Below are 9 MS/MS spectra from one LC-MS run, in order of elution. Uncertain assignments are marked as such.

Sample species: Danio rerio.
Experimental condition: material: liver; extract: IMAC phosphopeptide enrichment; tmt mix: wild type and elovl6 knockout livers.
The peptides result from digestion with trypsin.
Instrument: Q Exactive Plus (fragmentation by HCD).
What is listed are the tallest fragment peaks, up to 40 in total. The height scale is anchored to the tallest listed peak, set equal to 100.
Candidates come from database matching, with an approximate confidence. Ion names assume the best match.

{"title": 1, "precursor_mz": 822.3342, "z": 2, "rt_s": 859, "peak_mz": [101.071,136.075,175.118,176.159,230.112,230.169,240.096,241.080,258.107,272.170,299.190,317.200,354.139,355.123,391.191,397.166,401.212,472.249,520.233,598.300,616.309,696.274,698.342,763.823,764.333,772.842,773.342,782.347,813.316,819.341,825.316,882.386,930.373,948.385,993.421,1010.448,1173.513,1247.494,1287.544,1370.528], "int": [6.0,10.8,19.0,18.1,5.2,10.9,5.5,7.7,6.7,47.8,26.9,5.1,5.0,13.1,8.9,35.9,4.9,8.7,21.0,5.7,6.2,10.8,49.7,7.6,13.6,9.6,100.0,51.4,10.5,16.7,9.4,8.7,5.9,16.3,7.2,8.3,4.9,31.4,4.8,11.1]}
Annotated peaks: 175.118 y_1+, 391.191 y_3+, 520.233 y_4+, 819.341 y_7+, 948.385 y_8+, 1247.494 y_11+, 397.166 b_1+, 696.274 b_4+, 825.316 b_5+, 930.373 y_8-H2O+, 598.300 b_4-H3PO4+, 773.342 precursor-H3PO4++, 230.169 cleaved tag
Top candidate: (tmt)-S(ph)PSDEPSDESER (99%)
PTMs: a TMT 6/10/11-plex tag on the N-terminus and phosphorylation on S1; Backbone bonds with an ion: 6 of 11; From protein: Mediator of RNA polymerase II transcription subunit 12 (med12, Q2QCI8); Organism: Danio rerio; Neutral mass: 1642.654 Da; Order not fixed by the main ion series: P2-D4, P6-D8, S10-E11

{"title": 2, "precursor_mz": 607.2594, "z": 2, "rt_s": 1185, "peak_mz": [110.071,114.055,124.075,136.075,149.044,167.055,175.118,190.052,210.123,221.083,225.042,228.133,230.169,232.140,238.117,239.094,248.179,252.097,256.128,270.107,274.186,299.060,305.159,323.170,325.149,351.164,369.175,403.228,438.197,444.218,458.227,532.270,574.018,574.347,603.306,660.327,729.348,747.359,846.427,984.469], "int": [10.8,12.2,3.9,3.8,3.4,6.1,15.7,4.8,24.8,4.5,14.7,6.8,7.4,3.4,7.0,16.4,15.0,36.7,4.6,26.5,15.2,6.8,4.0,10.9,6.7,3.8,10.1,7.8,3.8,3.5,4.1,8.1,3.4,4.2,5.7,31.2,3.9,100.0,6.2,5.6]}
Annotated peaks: 175.118 y_1+, 274.186 y_2+, 403.228 y_3+, 532.270 y_4+, 603.306 y_5+, 660.327 y_6+, 747.359 y_7+, 846.427 y_8+, 114.055 b_1+, 729.348 y_7-H2O+, 458.227 y_9-H3PO4++, 270.107 b_3-H3PO4+, 369.175 b_4-H3PO4+
Top candidate: (ac)-ASS(ph)VSGAEEVR (80%); else (ac)-AS(ph)SVSGAEEVR (15%)
From protein: Transmembrane protein 47 (tmem47, Q6PFT6); Organism: Danio rerio; Neutral mass: 1212.504 Da

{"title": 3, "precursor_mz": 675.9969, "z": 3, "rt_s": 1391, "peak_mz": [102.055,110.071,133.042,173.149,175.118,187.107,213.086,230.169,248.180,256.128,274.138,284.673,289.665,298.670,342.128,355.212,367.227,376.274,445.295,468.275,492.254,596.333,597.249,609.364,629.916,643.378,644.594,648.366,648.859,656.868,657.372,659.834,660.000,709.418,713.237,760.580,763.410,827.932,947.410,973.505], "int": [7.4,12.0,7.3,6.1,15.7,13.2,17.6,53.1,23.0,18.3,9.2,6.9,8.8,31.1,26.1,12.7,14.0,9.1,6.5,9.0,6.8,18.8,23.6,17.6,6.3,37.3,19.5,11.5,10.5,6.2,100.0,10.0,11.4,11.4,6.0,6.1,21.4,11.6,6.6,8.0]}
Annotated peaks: 713.237 y_6+, 367.227 b_1+, 468.275 b_2+, 596.333 b_3+, 298.670 b_3++, 709.418 b_4+, 355.212 b_4++, 657.372 b_7++, 763.410 b_9++, 827.932 b_10++, 187.107 y_2-H3PO4+, 274.138 y_3-H3PO4+, 289.665 b_3-H2O++, 648.366 b_7-H2O++, 648.859 b_7-NH3++, 213.086 int. PD, 342.128 int. PDE, 445.295 int. SK(tmt), 102.055 imm(E), 110.071 imm(H), 133.042 imm(C(cam)), 230.169 cleaved tag
Top candidate: (tmt)-HTQLC(cam)SK(tmt)PDESS(ph)V (80%); else (tmt)-HTQLC(cam)SK(tmt)PDES(ph)SV (20%)
From protein: Semaphorin-4G isoform X1 (sema4ga, A0AC58H487); Organism: Danio rerio; Neutral mass: 2024.969 Da

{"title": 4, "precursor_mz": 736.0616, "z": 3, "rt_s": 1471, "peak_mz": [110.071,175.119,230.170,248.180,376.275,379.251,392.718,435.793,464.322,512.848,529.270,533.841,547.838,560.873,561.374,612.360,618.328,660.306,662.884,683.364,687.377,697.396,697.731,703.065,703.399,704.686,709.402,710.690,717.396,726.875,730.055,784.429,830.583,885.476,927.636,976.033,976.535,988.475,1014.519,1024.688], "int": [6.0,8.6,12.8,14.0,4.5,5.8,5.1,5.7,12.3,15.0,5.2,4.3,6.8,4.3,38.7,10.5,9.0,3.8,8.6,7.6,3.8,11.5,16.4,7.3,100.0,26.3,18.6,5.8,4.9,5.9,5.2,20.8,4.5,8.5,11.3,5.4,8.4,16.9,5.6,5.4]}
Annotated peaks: 175.119 y_1+, 687.377 y_6+, 784.429 y_7+, 392.718 y_7++, 885.476 y_8+, 1014.519 y_9+, 379.251 b_3-H3PO4++, 435.793 b_4-H3PO4++, 547.838 b_6-H3PO4++, 612.360 b_7-H3PO4++, 662.884 b_8-H3PO4++, 703.399 precursor-H3PO4+++, 730.055 precursor-H2O+++, 110.071 imm(H), 230.170 cleaved tag
Top candidate: (tmt)-TK(tmt)S(ph)ISHETPPSLQSR (65%); else (tmt)-T(ph)K(tmt)SISHETPPSLQSR (35%)
From protein: RAS guanyl-releasing protein 2 (LOC797658, A0AC58G1U0); Organism: Danio rerio; Neutral mass: 2205.163 Da

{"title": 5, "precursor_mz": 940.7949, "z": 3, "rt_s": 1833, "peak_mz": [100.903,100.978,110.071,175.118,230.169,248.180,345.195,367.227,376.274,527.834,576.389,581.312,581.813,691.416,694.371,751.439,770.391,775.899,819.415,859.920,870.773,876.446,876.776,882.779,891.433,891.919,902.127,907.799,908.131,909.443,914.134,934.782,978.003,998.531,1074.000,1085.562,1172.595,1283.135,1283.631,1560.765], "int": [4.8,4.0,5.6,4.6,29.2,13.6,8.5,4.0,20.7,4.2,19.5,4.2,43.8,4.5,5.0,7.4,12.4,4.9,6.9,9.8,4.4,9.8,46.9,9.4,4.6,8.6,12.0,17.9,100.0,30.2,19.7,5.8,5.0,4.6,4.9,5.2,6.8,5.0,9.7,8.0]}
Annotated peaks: 376.274 y_1+, 576.389 y_3+, 691.416 y_4+, 998.531 y_7+, 1085.562 y_8+, 1172.595 y_9+, 1560.765 y_12+, 345.195 b_1+, 581.813 b_6-H3PO4++, 694.371 b_8-H3PO4++, 775.899 b_9-H3PO4++, 819.415 b_10-H3PO4++, 1074.000 b_15-H3PO4++, 908.131 precursor-H3PO4+++, 934.782 precursor-H2O+++, 230.169 cleaved tag
Top candidate: (tmt)-DYNNK(tmt)S(ph)PQYSSGSYDSIK(tmt) (99%)
PTMs: a TMT 6/10/11-plex tag on the N-terminus, a TMT 6/10/11-plex tag on K5, phosphorylation on S6 and a TMT 6/10/11-plex tag on K18; Backbone bonds with an ion: 8 of 17; From protein: Nucleolar protein 4-like b isoform X1 (nol4lb, A0AC58IKU5); Organism: Danio rerio; Neutral mass: 2819.363 Da; Order not fixed by the main ion series: Y2-S6, P7-Y9, G12-Y14, S16-I17

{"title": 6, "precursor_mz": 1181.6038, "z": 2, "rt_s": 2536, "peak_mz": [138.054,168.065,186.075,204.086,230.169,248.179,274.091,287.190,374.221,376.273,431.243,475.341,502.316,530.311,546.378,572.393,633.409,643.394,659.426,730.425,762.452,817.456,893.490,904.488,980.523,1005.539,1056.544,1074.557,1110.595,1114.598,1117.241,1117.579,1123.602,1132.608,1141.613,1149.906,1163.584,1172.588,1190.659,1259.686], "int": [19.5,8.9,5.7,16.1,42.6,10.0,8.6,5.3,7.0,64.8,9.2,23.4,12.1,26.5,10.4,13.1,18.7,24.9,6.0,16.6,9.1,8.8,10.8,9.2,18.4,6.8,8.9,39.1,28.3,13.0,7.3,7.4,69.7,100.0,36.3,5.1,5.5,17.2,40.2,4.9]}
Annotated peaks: 376.273 y_1+, 475.341 y_2+, 546.378 y_3+, 633.409 y_4+, 762.452 y_5+, 893.490 y_6+, 980.523 y_7+, 1190.659 y_9+, 287.190 b_1+, 374.221 b_2+, 431.243 b_3+, 530.311 b_4+, 643.394 b_5+, 730.425 b_6+, 817.456 b_7+, 904.488 b_8+, 1005.539 b_9+, 1259.686 y_10-H3PO4+, 1074.557 b_10-H3PO4+, 502.316 a_4+, 1132.608 precursor-H3PO4++, 1172.588 precursor-H2O++, 230.169 cleaved tag
Top candidate: (tmt)-GSGVLSSSTS(ph)PISMESAVK(tmt) (99%)
PTMs: a TMT 6/10/11-plex tag on the N-terminus, phosphorylation on S10 and a TMT 6/10/11-plex tag on K19; Backbone bonds with an ion: 17 of 18; From protein: Transcription initiation factor TFIID subunit 6 isoform X1 (taf6, A0AC58JIH3); Organism: Danio rerio; Neutral mass: 2361.193 Da; Order not fixed by the main ion series: P11-I12

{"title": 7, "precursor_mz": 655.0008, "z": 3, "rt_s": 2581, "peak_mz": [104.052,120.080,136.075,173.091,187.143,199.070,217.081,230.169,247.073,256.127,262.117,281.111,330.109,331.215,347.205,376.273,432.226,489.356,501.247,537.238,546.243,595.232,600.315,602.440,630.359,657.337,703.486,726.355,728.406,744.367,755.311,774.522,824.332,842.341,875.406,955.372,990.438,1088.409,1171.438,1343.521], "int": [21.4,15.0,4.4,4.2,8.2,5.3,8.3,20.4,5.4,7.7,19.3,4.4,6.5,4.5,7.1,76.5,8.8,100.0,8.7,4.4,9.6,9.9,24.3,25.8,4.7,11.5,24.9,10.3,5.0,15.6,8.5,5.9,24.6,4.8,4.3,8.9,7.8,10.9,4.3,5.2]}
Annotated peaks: 376.273 y_1+, 489.356 y_2+, 602.440 y_3+, 703.486 y_4+, 774.522 y_5+, 432.226 b_2+, 755.311 b_5+, 842.341 b_6+, 1088.409 b_8+, 501.247 b_3-H3PO4+, 600.315 b_4-H3PO4+, 657.337 b_5-H3PO4+, 744.367 b_6-H3PO4+, 824.332 b_6-H2O+, 875.406 b_7-H3PO4+, 955.372 b_7-H2O+, 990.438 b_8-H3PO4+, 1171.438 b_9-H2O+, 1343.521 b_11-H2O+, 173.091 int. TA, 199.070 int. DT-H2O, 217.081 int. DT, 247.073 int. MD, 104.052 imm(M), 230.169 cleaved tag
Top candidate: (tmt)-SDS(ph)VGSMDTATLLK(tmt) (95%)
PTMs: a TMT 6/10/11-plex tag on the N-terminus, phosphorylation on S3 and a TMT 6/10/11-plex tag on K14; Backbone bonds with an ion: 9 of 13; From protein: Centrosomal protein of 170 kDa isoform X1 (cep170aa, A0AC58H4C3); Organism: Danio rerio; Neutral mass: 1961.981 Da; Order not fixed by the main ion series: S1-D2, S3-G5, M7-D8

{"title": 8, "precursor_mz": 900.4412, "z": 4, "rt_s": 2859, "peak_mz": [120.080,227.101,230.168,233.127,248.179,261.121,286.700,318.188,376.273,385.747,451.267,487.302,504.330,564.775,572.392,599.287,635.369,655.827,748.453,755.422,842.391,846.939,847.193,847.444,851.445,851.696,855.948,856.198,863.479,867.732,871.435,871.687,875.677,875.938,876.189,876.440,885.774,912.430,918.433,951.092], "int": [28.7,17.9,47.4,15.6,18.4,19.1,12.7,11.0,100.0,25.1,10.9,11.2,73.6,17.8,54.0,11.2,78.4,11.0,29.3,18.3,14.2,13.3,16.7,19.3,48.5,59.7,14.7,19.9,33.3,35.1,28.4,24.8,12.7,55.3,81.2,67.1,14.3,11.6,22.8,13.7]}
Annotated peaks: 376.273 y_1+, 504.330 y_2+, 635.369 y_3+, 318.188 y_3++, 748.453 y_4+, 863.479 y_5+, 564.775 b_5++, 951.092 b_20+++, 487.302 y_2-NH3+, 385.747 b_3-H3PO4++, 451.267 b_4-H3PO4++, 599.287 b_6-H3PO4++, 655.827 b_7-H3PO4++, 875.938 precursor-H3PO4++++, 227.101 int. PE, 230.168 cleaved tag, 876.189 precursor-H3PO4++++ isotope, 876.440 precursor-H3PO4++++ 2nd isotope
Top candidate: (tmt)-K(tmt)NS(ph)MES(ph)ISSVDRDLSPEEIDIMQK(tmt) (80%); else (tmt)-K(tmt)NS(ph)MESISSVDRDLS(ph)PEEIDIMQK(tmt) (5%)
From protein: Protein scribble homolog (scrib, Q4H4B6); Organism: Danio rerio; Neutral mass: 3597.736 Da

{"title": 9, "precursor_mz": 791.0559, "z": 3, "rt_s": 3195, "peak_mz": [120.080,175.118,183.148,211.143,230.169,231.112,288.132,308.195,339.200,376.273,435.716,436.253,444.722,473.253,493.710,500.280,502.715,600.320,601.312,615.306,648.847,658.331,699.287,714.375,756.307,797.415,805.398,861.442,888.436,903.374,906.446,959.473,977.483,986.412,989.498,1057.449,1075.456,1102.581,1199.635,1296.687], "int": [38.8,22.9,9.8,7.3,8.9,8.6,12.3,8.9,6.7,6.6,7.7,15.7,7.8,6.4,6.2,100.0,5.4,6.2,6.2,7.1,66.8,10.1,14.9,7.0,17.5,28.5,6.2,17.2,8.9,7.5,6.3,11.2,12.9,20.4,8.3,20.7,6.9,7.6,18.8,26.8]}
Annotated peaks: 175.118 y_1+, 500.280 y_4+, 615.306 y_5+, 714.375 y_6+, 861.442 y_7+, 989.498 y_8+, 1102.581 y_9+, 1199.635 y_10+, 600.320 y_10++, 1296.687 y_11+, 648.847 y_11++, 699.287 b_5+, 756.307 b_6+, 903.374 b_7+, 1075.456 b_9+, 473.253 b_3-H3PO4+, 601.312 b_5-H3PO4+, 658.331 b_6-H3PO4+, 805.398 b_7-H3PO4+, 906.446 b_8-H3PO4+, 986.412 b_8-H2O+, 977.483 b_9-H3PO4+, 1057.449 b_9-H2O+, 183.148 int. PL-CO, 211.143 int. PL, 308.195 int. PPL, 339.200 int. PLQ, 436.253 int. PPLQ, 120.080 imm(F), 230.169 cleaved tag
Top candidate: (tmt)-SS(ph)SGAGFTAPPLQFVDPLDR (35%); else (tmt)-SSS(ph)GAGFTAPPLQFVDPLDR (30%); else (tmt)-S(ph)SSGAGFTAPPLQFVDPLDR (30%)
From protein: Myosin light chain kinase, smooth muscle isoform X1 (mylk5, F1QPV1); Organism: Danio rerio; Neutral mass: 2370.146 Da